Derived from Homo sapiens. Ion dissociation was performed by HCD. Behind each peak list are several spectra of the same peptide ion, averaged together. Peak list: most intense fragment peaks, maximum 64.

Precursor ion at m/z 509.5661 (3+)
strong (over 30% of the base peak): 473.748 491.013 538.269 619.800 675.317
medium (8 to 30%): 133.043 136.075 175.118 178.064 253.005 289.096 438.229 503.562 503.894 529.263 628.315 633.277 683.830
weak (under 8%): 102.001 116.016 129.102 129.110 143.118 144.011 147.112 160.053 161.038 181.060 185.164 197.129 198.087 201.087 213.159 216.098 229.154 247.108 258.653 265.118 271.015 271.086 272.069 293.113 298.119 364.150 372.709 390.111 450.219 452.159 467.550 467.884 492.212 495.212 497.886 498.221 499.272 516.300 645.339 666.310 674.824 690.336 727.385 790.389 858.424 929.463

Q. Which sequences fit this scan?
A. C[Carbamidomethyl]QYEAMVEANRR
Confidence: very high
Next best: -

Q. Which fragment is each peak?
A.
m/z 129.110: immonium R
m/z 133.043: a1
m/z 136.075: immonium Y
m/z 175.118: y1
m/z 201.087: EA internal
m/z 258.653: y4²⁺
m/z 265.118: YE-CO internal
m/z 271.086: b2-H2O
m/z 272.069: b2-NH3
m/z 289.096: b2
m/z 293.113: YE internal
m/z 364.150: YEA internal
m/z 372.709: y6²⁺
m/z 438.229: y7²⁺
m/z 452.159: b3
m/z 473.748: y8²⁺
m/z 492.212: QYEA internal
m/z 499.272: y4-NH3
m/z 503.562: precursor-H2O³⁺
m/z 503.894: precursor-NH3³⁺
m/z 516.300: y4
m/z 529.263: y9-H2O²⁺
m/z 538.269: y9²⁺
m/z 619.800: y10²⁺
m/z 628.315: y5-NH3
m/z 645.339: y5
m/z 674.824: y11-H2O²⁺
m/z 675.317: y11-NH3²⁺
m/z 683.830: y11²⁺
m/z 727.385: y6-NH3
m/z 858.424: y7-NH3
m/z 929.463: y8-NH3

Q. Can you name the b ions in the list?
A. b2 and b3.